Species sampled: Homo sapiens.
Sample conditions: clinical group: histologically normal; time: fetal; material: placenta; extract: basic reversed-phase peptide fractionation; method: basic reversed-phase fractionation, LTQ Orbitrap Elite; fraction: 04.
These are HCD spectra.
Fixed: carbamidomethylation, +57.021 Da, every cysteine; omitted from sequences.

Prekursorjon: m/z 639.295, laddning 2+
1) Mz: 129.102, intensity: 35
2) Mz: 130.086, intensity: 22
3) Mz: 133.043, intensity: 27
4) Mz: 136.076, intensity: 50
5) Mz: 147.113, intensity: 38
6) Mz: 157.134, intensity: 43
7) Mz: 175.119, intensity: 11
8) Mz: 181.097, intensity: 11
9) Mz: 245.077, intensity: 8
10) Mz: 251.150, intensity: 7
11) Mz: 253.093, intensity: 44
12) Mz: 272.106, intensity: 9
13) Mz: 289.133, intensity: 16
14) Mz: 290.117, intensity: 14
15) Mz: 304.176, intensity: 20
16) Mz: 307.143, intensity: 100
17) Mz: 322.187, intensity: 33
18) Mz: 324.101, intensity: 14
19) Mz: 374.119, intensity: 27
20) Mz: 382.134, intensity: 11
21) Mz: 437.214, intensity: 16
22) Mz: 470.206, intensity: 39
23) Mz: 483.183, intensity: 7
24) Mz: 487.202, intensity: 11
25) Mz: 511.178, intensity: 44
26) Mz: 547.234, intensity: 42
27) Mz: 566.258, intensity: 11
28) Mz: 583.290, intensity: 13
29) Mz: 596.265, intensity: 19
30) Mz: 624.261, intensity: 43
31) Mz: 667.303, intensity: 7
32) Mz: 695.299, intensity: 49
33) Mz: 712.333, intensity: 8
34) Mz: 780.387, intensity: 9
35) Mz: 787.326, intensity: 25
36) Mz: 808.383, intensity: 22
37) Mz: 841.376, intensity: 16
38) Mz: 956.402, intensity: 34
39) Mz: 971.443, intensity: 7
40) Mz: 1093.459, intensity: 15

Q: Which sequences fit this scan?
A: AIHDEEIYCK
Est. probability: 99%
Runners-up: none found

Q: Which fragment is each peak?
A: 147.11 = y1+, 307.14 = y2+, 470.21 = y3+, 583.29 = y4+, 712.33 = y5+, 841.38 = y6+, 956.40 = y7+, 1093.46 = y8+, 547.23 = y8++, 322.19 = b3+, 437.21 = b4+, 566.26 = b5+, 695.30 = b6+, 808.38 = b7+, 971.44 = b8+, 129.10 = y1-H2O+, 130.09 = y1-NH3+, 289.13 = y2-H2O+, 290.12 = y2-NH3+, 304.18 = b3-H2O+, 157.13 = a2+, 667.30 = a6+, 780.39 = a7+, 245.08 = internal DE, 251.15 = internal IH, 253.09 = internal HD, 324.10 = internal YC, 374.12 = internal DEE, 382.13 = internal HDE, 487.20 = internal DEEI, 511.18 = internal HDEE, 133.04 = immonium C(cam), 136.08 = immonium Y

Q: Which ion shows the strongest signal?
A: Peak m/z 307.143 -> y2+: the last 2 residues (CK), charge 1+.